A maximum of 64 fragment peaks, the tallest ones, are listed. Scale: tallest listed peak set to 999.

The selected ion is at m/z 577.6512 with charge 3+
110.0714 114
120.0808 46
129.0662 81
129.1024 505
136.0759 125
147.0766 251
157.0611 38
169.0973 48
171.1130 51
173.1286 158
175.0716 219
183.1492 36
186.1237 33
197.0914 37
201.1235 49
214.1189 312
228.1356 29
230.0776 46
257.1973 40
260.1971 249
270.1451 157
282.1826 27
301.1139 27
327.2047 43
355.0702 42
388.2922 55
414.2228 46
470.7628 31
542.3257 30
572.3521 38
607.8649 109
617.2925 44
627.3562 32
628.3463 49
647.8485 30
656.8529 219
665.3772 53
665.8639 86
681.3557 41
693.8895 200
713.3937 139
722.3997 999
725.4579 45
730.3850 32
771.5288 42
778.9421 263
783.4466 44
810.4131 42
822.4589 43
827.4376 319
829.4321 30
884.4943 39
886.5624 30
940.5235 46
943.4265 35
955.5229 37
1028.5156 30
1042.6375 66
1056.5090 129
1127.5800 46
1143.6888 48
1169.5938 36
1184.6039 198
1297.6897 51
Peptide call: SSLGGDATGVDRNIKKI
Confidence: 0.99
Modifications: none
Elemental formula: C72H127N23O26
Mass error: -0.3 ppm
Intensity explained: 50%
Cleavages seen: 10 of 16
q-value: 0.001
Species: Homo sapiens
What each peak is: 147.0766 is a2, 157.0611 is b2-H2O, 171.1130 is internal LG, 173.1286 is internal SL-CO, 175.0716 is b2, 201.1235 is internal SL, 228.1356 is internal NI, 230.0776 is internal GGD, 257.1973 is internal KK, 260.1971 is y2, 270.1451 is b3-H2O, 301.1139 is internal GGDA, 388.2922 is y3, 572.3521 is y10 2+, 607.8649 is y11 2+, 665.3772 is y12 2+, 693.8895 is y13 2+, 713.3937 is y14-H2O 2+, 722.3997 is y14 2+, 778.9421 is y15 2+, 822.4589 is y16 2+, 1042.6375 is y9, 1143.6888 is y10

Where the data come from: The study covers Escherichia coli and Homo sapiens. Sample conditions: strain: A549; material: cells. Digestion protocol: none (no protease). The measurements used Orbitrap Exploris 480 as the mass spectrometer and HCD for fragmentation.